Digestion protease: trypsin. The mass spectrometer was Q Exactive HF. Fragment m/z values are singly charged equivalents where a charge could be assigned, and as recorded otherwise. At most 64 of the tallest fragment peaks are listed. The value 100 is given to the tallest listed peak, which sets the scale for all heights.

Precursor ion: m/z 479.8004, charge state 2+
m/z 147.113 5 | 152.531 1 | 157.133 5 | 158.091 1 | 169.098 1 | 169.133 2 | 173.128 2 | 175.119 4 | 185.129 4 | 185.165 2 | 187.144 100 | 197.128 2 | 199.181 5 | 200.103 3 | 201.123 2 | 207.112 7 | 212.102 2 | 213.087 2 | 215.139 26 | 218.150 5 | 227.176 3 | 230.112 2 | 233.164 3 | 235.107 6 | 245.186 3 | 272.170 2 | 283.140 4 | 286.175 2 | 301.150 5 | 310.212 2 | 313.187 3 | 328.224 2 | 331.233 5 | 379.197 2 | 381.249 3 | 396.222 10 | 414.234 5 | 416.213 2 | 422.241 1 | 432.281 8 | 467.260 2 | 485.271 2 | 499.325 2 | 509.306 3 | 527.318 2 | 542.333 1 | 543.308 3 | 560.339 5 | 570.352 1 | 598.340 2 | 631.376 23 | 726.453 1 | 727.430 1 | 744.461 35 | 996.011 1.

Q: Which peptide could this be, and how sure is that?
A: TLLAQTLAK (confidence 99%)

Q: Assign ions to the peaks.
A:
| m/z | ion |
|---|---|
| 147.11 | y1 |
| 218.15 | y2 |
| 331.23 | y3 |
| 432.28 | y4 |
| 560.34 | y5 |
| 631.38 | y6 |
| 744.46 | y7 |
| 215.14 | b2 |
| 328.22 | b3 |
| 527.32 | b5 |
| 201.12 | y2-NH3 |
| 542.33 | y5-H2O |
| 543.31 | y5-NH3 |
| 726.45 | y7-H2O |
| 727.43 | y7-NH3 |
| 197.13 | b2-H2O |
| 310.21 | b3-H2O |
| 381.25 | b4-H2O |
| 509.31 | b5-H2O |
| 187.14 | a2 |
| 499.33 | a5 |
| 157.13 | int(LA-CO) |
| 185.13 | int(LA) |
| 199.18 | int(LL-CO) |
| 200.10 | int(AQ) |
| 212.10 | int(QT-H2O) |
| 227.18 | int(LL) |
| 230.11 | int(QT) |
| 283.14 | int(AQT-H2O) |
| 286.18 | int(TLA) |
| 301.15 | int(AQT) |
| 313.19 | int(LAQ) |
| 414.23 | int(LAQT) |

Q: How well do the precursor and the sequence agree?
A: The mass error is +0.4 ppm, as the calculated m/z is 479.8002.